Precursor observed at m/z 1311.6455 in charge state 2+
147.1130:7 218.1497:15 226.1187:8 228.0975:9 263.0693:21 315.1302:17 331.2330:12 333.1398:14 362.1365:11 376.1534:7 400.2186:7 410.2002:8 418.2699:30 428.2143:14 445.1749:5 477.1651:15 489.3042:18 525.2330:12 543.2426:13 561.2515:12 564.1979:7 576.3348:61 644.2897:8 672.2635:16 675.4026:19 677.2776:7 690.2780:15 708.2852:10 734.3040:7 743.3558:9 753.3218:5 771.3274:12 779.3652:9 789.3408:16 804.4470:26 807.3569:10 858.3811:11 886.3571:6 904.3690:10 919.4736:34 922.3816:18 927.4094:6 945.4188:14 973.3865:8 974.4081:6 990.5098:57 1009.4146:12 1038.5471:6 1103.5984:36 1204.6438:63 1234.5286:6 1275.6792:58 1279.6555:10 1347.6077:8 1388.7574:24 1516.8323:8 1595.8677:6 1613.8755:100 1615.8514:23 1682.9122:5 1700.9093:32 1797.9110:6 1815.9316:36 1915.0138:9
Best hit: STGSIDM(ox)VDSPQLATLADEVSASLAK
Posterior probability: 99%
Runners-up: -
Modifications: oxidation on M7
Formula: C109H184N28O44S
Calculated monoisotopic mass: 2621.2742 Da
Error: +0.9 ppm
Explained intensity: 86%
Bonds covered: 21 of 25
Source protein: Microtubule-associated protein tau (MAPT, P10636)
Taxon: Homo sapiens
Neutral mass: 2621.276 Da
Residues whose order the peaks leave open: S1-S4, I5-D6
Peak assignments: y(1) = 147.1130 | y(2) = 218.1497 | y(3) = 331.2330 | y(4) = 418.2699 | y(5) = 489.3042 | y(6) = 576.3348 | y(7) = 675.4026 | y(8) = 804.4470 | y(9) = 919.4736 | y(10) = 990.5098 | y(11) = 1103.5984 | y(12) = 1204.6438 | y(13) = 1275.6792 | y(14) = 1388.7574 | y(15) = 1516.8323 | y(16) = 1613.8755 | y(17) = 1700.9093 | y(18) = 1815.9316 | y(19) = 1915.0138 | b(4) = 333.1398 | b(6) = 561.2515 | b(7) = 708.2852 | b(8) = 807.3569 | b(9) = 922.3816 | b(10) = 1009.4146 | b(12) = 1234.5286 | b(13) = 1347.6077 | y(16)-H2O = 1595.8677 | y(18)-H2O = 1797.9110 | b(3)-H2O = 228.0975 | b(4)-H2O = 315.1302 | b(5)-H2O = 428.2143 | b(6)-H2O = 543.2426 | b(7)-CH4SO = 644.2897 | b(7)-H2O = 690.2780 | b(8)-CH4SO = 743.3558 | b(8)-H2O = 789.3408 | b(9)-CH4SO = 858.3811 | b(9)-H2O = 904.3690 | b(10)-CH4SO = 945.4188 | a(8) = 779.3652 | internal-PQ = 226.1187 | internal-DM(ox) = 263.0693 | internal-DM(ox)V = 362.1365 | internal-IDM(ox) = 376.1534 | internal-DM(ox)VD = 477.1651

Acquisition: Organism(s): Homo sapiens. How were the ions fragmented? By HCD.